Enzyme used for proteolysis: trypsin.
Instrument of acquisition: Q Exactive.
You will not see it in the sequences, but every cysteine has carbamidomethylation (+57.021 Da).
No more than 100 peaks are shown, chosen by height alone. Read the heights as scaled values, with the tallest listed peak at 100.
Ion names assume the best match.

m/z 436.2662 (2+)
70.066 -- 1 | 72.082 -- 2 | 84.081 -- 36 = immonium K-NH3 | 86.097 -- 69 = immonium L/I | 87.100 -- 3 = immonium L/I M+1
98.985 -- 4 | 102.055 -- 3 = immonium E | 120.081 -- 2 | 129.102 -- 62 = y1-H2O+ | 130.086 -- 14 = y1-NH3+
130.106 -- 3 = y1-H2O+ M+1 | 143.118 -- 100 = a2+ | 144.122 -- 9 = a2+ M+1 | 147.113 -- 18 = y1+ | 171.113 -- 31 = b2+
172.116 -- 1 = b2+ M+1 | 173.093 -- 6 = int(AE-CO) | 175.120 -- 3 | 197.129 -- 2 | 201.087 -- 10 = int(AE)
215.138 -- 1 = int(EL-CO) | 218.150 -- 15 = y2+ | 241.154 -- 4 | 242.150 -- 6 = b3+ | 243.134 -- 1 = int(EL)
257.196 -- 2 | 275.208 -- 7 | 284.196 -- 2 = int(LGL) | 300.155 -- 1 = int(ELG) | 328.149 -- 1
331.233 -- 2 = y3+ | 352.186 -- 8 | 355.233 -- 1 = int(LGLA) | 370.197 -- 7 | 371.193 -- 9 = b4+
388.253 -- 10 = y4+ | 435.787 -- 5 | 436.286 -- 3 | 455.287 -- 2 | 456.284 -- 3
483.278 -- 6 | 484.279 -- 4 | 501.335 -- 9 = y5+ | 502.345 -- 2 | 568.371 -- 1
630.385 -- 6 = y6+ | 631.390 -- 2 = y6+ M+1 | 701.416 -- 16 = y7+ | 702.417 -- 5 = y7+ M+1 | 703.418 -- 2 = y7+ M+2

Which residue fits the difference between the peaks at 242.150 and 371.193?
The match is glutamate (E): gap 129.043, residue mass 129.043.

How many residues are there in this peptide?
9 residues long.

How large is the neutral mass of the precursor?
First m/z − 1.00728, then × 2: 870.518 Da.

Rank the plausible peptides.
GLAELGLAK
Est. probability: 99%

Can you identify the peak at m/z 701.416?
The ion y7+ accounts for m/z 701.416: the last 7 residues (AELGLAK), charge 1+.

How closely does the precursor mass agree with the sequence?
By calculation the m/z is 436.2660, which means an error of +0.4 ppm.